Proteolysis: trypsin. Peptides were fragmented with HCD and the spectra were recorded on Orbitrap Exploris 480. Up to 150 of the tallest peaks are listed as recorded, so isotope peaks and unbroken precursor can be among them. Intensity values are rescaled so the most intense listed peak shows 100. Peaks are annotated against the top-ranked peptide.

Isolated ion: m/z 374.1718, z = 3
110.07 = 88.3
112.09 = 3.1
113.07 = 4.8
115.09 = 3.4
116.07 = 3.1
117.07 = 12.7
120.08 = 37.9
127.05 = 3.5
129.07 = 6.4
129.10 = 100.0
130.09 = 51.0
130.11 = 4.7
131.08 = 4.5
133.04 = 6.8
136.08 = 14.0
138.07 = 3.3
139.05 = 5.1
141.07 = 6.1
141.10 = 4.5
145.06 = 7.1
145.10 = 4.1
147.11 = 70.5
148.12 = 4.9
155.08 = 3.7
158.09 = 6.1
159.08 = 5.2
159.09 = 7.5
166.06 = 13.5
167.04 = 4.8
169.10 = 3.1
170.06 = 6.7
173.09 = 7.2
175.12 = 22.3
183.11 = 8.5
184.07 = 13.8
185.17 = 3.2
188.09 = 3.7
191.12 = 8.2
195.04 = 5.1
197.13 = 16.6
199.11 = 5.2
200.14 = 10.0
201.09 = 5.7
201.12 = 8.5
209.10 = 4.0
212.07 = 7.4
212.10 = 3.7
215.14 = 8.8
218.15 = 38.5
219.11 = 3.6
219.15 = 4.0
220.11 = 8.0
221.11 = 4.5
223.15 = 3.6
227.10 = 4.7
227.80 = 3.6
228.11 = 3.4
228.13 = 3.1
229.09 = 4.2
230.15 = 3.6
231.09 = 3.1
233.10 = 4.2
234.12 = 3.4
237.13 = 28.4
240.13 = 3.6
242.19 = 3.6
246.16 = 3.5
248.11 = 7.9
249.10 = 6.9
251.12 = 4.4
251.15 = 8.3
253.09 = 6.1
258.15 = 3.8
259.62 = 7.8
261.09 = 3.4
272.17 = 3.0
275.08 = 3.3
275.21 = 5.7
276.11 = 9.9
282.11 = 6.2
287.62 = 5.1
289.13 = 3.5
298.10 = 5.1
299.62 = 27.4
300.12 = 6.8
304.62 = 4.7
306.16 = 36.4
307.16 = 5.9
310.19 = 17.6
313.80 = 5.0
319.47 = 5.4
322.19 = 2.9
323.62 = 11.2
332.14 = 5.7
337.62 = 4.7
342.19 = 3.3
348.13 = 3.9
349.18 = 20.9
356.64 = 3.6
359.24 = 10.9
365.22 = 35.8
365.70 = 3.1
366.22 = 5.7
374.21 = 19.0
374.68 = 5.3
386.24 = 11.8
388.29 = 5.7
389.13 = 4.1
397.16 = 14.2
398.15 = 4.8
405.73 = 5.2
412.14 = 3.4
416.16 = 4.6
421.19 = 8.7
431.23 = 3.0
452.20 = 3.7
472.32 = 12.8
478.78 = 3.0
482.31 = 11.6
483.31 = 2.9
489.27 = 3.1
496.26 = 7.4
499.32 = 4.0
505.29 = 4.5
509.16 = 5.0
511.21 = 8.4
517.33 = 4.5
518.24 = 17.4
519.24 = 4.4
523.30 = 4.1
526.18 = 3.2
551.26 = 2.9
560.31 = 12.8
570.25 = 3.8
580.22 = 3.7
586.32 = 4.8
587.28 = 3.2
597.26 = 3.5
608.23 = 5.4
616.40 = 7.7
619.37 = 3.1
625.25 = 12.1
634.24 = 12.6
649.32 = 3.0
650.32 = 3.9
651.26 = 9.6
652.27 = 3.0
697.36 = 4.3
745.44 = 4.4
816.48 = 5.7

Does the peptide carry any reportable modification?
Yes. To report: carbamidomethylation on C3.

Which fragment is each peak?
y1 = 147.11; y2 = 218.15; y3 = 365.22; y3++ = 183.11; y4 = 496.26; b2 = 237.13; b3 = 397.16; b4 = 511.21; b5 = 625.25; y1-H2O = 129.10; y1-NH3 = 130.09; y2-H2O = 200.14; y2-NH3 = 201.12; b5-NH3 = 608.23; b5-NH3++ = 304.62; a5 = 597.26; C(cam)NN internal = 389.13; HC(cam)N internal = 412.14; HC(cam)NN internal = 526.18; immonium H = 110.07; immonium F = 120.08; immonium C(cam) = 133.04; y1-H2O iso1 = 130.11; y1 iso1 = 148.12; y2 iso1 = 219.15; y3 iso1 = 366.22

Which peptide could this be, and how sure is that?
VHC(cam)NNMFAK (confidence 99%)

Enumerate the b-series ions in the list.
b2, b3, b4 and b5.

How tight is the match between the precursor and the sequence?
That is an error of -1.6 ppm, since the calculated m/z is 374.1724.

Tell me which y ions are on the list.
y1, y2, y3 and y4.